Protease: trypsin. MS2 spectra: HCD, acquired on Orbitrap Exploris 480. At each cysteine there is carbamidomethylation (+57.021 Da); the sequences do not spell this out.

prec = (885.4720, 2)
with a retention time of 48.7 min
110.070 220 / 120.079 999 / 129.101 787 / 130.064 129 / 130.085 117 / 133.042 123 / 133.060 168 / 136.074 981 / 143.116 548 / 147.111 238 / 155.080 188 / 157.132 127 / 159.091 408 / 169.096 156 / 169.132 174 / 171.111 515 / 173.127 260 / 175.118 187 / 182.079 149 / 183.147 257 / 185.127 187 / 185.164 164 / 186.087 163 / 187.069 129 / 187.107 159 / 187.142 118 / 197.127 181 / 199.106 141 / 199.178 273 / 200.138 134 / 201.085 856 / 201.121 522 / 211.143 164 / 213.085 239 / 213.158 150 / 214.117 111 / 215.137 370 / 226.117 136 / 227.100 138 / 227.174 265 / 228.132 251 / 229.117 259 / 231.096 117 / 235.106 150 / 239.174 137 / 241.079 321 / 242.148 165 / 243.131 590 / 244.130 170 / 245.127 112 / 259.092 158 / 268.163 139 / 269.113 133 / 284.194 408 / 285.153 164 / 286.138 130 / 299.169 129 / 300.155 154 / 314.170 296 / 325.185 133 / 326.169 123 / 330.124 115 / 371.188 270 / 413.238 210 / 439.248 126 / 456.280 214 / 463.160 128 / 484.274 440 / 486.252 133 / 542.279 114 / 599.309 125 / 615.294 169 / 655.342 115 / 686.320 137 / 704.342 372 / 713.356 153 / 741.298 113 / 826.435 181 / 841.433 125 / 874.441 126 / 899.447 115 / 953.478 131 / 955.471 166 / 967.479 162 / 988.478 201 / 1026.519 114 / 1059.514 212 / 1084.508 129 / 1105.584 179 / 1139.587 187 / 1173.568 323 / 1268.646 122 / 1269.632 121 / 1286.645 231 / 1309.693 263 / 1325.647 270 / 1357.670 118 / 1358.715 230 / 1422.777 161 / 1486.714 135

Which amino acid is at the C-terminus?
Alanine (A)

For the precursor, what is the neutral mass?
1768.929 Da. Working: subtract the proton mass 1.00728 from the m/z, then multiply by 2.

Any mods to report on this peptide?
Negative.

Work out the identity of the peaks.
| m/z | ion |
|---|---|
| 704.34 | y6 |
| 874.44 | y8 |
| 988.48 | y9 |
| 1059.51 | y10 |
| 1173.57 | y11 |
| 1286.65 | y12 |
| 1357.67 | y13 |
| 1486.71 | y14 |
| 171.11 | b2 |
| 284.19 | b3 |
| 413.24 | b4 |
| 484.27 | b5 |
| 953.48 | b10 |
| 1309.69 | b13 |
| 655.34 | b13(2+) |
| 1422.78 | b14 |
| 201.09 | y2-18 |
| 330.12 | y3-18 |
| 686.32 | y6-18 |
| 1268.65 | y12-18 |
| 1269.63 | y12-17 |
| 143.12 | a2 |
| 456.28 | a5 |
| 285.15 | internal NGI |
| 299.17 | internal ALN |
| 314.17 | internal IEA |
| 486.25 | internal KDIE |

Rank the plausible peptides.
GIIEALNANGIKDIEEA [0.99]

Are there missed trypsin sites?
1 (after K12).

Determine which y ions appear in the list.
y6, y8, y9, y10, y11, y12, y13 and y14.